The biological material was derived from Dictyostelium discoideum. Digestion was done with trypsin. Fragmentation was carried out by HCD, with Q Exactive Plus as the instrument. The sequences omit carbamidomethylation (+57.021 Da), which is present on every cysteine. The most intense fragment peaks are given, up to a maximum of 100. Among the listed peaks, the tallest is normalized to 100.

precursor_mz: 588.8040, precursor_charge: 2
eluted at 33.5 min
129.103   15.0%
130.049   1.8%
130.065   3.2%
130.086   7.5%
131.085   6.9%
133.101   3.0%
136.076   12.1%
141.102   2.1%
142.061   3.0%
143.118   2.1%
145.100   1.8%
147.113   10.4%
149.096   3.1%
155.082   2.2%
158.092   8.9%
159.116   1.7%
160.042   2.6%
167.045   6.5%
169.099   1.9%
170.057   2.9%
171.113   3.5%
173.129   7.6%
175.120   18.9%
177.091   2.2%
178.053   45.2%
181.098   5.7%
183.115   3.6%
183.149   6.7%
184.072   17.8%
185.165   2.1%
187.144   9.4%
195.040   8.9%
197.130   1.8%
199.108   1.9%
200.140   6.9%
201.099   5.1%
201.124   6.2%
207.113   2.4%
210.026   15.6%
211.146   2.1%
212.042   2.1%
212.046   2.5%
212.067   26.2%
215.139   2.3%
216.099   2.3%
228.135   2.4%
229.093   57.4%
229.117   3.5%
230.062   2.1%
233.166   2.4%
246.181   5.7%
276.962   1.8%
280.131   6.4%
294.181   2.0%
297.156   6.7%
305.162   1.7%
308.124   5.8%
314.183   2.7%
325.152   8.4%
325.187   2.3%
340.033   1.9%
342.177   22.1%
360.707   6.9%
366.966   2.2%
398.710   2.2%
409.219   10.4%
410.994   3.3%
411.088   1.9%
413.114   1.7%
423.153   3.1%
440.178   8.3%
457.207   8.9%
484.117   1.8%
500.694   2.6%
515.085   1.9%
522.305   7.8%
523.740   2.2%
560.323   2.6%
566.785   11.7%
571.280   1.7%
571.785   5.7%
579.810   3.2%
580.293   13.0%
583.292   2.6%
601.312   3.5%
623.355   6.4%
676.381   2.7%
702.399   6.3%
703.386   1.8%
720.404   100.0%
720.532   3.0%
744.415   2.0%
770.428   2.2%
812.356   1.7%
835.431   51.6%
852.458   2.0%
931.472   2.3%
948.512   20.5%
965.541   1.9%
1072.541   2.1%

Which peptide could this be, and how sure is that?
NNIDPTLSFR
Conf.: 99%

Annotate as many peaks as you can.
158.092 y1-NH3
171.113 PT-CO internal
173.129 LS-CO internal
175.120 y1
181.098 PT-H2O internal
183.115 LS-H2O internal
187.144 TL-CO internal
197.130 TL-H2O internal
199.108 PT internal
200.140 NI-CO internal
201.099 a2
201.124 LS internal
212.067 b2-NH3
215.139 TL internal
228.135 NI internal
229.093 b2
229.117 ID internal
305.162 y2-NH3
314.183 a3
325.152 b3-NH3
342.177 b3
360.707 y6++
409.219 y3
440.178 b4-NH3
457.207 b4
522.305 y4
580.293 prec-NH3++
623.355 y5
702.399 y6-H2O
720.404 y6
835.431 y7
948.512 y8

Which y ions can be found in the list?
y1, y3, y4, y5, y6, y7 and y8.